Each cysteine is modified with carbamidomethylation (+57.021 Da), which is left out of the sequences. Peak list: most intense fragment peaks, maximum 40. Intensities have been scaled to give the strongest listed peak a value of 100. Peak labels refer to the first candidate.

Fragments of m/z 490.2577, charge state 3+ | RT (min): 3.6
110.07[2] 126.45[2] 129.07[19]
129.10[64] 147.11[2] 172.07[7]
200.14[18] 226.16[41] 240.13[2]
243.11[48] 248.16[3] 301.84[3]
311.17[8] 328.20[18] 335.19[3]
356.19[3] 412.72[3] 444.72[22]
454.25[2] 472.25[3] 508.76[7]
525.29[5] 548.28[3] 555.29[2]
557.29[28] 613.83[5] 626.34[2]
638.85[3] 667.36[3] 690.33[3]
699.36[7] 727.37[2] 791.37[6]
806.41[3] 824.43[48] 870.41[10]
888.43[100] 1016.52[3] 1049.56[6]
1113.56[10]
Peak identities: 147.11 [y1 +K], 248.16 [y2 +T], 335.19 [y3 +S], 472.25 [y4 +H], 791.37 [y7 +TAM[Oxidation]], 888.43 [y8 +P], 444.72 [y8²⁺], 1016.52 [y9 +K], 508.76 [y9²⁺], 557.29 [y10²⁺ +P], 613.83 [y11²⁺ +I], 699.36 [y13²⁺ +GN], 129.07 [b2 +AG], 243.11 [b3 +N], 356.19 [b4 +I], 129.10 [y1-H2O], 454.25 [y4-H2O], 555.29 [y5-CH4SO], 727.37 [y7-CH4SO], 824.43 [y8-CH4SO], 870.41 [y8-H2O], 412.72 [y8-CH4SO²⁺], 525.29 [y10-CH4SO²⁺], 548.28 [y10-H2O²⁺], 667.36 [y13-CH4SO²⁺], 328.20 [a4], 172.07 [GN internal], 226.16 [PK internal], 110.07 [H immonium]
Likeliest peptide: AGNIPKPTAM[Oxidation]HSTK
Confidence in the match: secure, 99%
Chemical formula: C62H105N19O20S; Monoisotopic mass: 1467.7504 Da; Mass error: +0.6 ppm; Explained intensity: 89%; Cleavages seen: 11 of 13; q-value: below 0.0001; Measured neutral mass: 1467.751 Da; Order not fixed by the main ion series: T8-M10

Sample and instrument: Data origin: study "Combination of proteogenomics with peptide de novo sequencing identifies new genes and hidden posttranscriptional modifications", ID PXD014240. Material from Sordaria macrospora was analysed. Sample details: strain: R19027 (wild type); genotype: wild type; genome: PRJNA391581; material: mycelium; time: 7 days; medium: BMM liquid medium; method: trypsin digestion, pH 8. The sample was digested using trypsin.